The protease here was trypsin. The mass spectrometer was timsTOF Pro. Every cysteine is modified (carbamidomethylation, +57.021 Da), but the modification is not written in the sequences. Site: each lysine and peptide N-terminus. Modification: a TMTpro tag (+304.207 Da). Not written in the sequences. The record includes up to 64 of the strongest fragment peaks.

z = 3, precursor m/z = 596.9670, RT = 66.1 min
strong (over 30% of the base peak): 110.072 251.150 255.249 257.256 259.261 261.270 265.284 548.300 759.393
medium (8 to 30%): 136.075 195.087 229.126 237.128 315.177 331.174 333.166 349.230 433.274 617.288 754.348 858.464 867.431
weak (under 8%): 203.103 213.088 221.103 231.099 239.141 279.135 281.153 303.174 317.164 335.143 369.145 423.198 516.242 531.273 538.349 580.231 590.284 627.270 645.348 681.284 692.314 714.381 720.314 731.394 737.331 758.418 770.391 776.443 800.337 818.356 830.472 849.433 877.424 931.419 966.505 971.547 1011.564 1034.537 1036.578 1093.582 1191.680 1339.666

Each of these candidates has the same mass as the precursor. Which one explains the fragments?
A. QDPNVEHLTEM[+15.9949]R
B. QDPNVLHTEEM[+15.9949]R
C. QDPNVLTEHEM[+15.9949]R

Best fit: B

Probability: 99%
Ion assignments: 110.07 immonium H; 433.27 b1; 516.24 y4-CH4SO; 531.27 b2-NH3; 548.30 b2; 580.23 y4; 617.29 y5-CH4SO; 645.35 b3; 681.28 y5; 731.39 a4; 754.35 y6-CH4SO; 759.39 b4; 800.34 y6-H2O; 818.36 y6; 830.47 a5; 858.46 b5; 867.43 y7-CH4SO; 931.42 y7; 971.55 b6